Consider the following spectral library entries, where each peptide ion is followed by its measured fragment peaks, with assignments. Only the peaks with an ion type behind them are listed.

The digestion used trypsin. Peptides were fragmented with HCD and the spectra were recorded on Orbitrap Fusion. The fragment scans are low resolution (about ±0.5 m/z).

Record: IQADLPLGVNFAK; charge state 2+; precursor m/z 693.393
{200.12, 7} [y2-H2O]
{225.10, 17} [b2-NH3]
{242.09, 44} [b2]
{313.19, 11} [b3]
{410.14, 6} [b4-H2O]
{411.20, 7} [b4-NH3]
{423.31, 10} [y8²⁺]
{428.18, 22} [b4]
{479.31, 15} [y4]
{480.23, 7} [y4+i]
{513.32, 6} [a5]
{635.34, 19} [y6]
{748.47, 6} [y7]
{828.46, 10} [y8-NH3]
{845.47, 100} [y8]
{846.38, 35} [y8+i]
{958.60, 22} [y9]
{959.58, 11} [y9+i]
{1073.64, 20} [y10]
{1074.64, 8} [y10+i]
{1144.64, 74} [y11]
{1145.60, 33} [y11+i]
Estimated confidence: confident, 99%

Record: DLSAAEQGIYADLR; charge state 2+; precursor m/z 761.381
{201.14, 71} [a2]
{229.06, 49} [b2]
{288.19, 100} [y2]
{298.13, 51} [b3-H2O]
{359.13, 22} [a4]
{369.15, 35} [b4-H2O]
{387.13, 22} [b4]
{403.17, 20} [y3]
{458.25, 27} [b5]
{474.18, 21} [y4]
{559.29, 20} [a6]
{637.39, 68} [y5]
{750.48, 20} [y6]
{807.42, 99} [y7]
{808.43, 30} [y7+i]
{935.49, 76} [y8]
{936.48, 21} [y8+i]
{1064.49, 90} [y9]
{1065.56, 48} [y9+i]
{1135.53, 94} [y10]
{1136.57, 38} [y10+i]
{1206.51, 32} [y11]
{1293.59, 32} [y12]
Estimated confidence: confident, 99%

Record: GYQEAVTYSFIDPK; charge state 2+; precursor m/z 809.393
{136.01, 30} [imm(Y)]
{147.09, 19} [y1]
{193.14, 44} [a2]
{244.19, 100} [y2]
{349.16, 27} [b3]
{359.30, 31} [y3]
{478.19, 25} [b4]
{549.27, 19} [b5]
{648.34, 20} [b6]
{706.39, 28} [y6]
{869.43, 22} [y7]
{970.54, 62} [y8]
{1069.56, 50} [y9]
{1070.57, 24} [y9+i]
{1140.54, 30} [y10]
{1269.59, 24} [y11]
{1270.61, 21} [y11+i]
Estimated confidence: confident, 99%

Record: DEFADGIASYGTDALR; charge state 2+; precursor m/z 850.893
{175.02, 7} [y1]
{217.03, 7} [a2]
{245.08, 35} [b2]
{288.14, 5} [y2]
{359.25, 11} [y3]
{392.10, 22} [b3]
{463.31, 7} [b4]
{474.27, 5} [y4]
{560.34, 5} [b5-H2O]
{575.29, 6} [y5]
{632.37, 22} [y6]
{633.43, 4} [y6+i]
{635.33, 8} [b6]
{795.44, 25} [y7]
{796.39, 9} [y7+i]
{882.48, 44} [y8]
{883.53, 12} [y8+i]
{935.47, 5} [y9-H2O]
{953.48, 100} [y9]
{954.48, 33} [y9+i]
{1066.52, 13} [y10]
{1123.57, 33} [y11]
{1124.58, 9} [y11+i]
{1238.60, 42} [y12]
{1239.66, 14} [y12+i]
{1309.62, 16} [y13]
{1310.71, 8} [y13+i]
Estimated confidence: confident, 99%

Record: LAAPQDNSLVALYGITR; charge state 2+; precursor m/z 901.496
{185.18, 13} [b2]
{446.36, 16} [y4]
{609.34, 11} [y5]
{722.37, 19} [y6]
{774.33, 100} [y14²⁺]
{793.47, 32} [y7]
{794.47, 19} [y7+i]
{809.58, 22} [y15²⁺]
{1005.59, 14} [y9]
{1092.66, 12} [y10]
{1206.63, 14} [y11]
{1207.60, 10} [y11+i]
{1321.65, 15} [y12]
Estimated confidence: confident, 99%

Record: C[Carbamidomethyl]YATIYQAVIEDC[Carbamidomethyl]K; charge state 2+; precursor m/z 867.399
{296.14, 69} [a2]
{307.07, 29} [y2]
{324.08, 52} [b2]
{395.11, 62} [b3]
{478.26, 40} [b4-H2O]
{533.25, 19} [y4-H2O]
{551.24, 47} [y4]
{563.37, 15} [y9²⁺]
{591.31, 17} [b5-H2O]
{664.20, 44} [y5]
{665.24, 24} [y5+i]
{763.45, 28} [y6]
{834.40, 46} [y7]
{953.44, 18} [b8-H2O]
{962.50, 29} [y8]
{1125.51, 100} [y9]
{1126.55, 21} [y9+i]
{1238.61, 45} [y10]
{1239.64, 20} [y10+i]
{1339.69, 32} [y11]
{1410.61, 48} [y12]
{1411.68, 18} [y12+i]
Estimated confidence: confident, 99%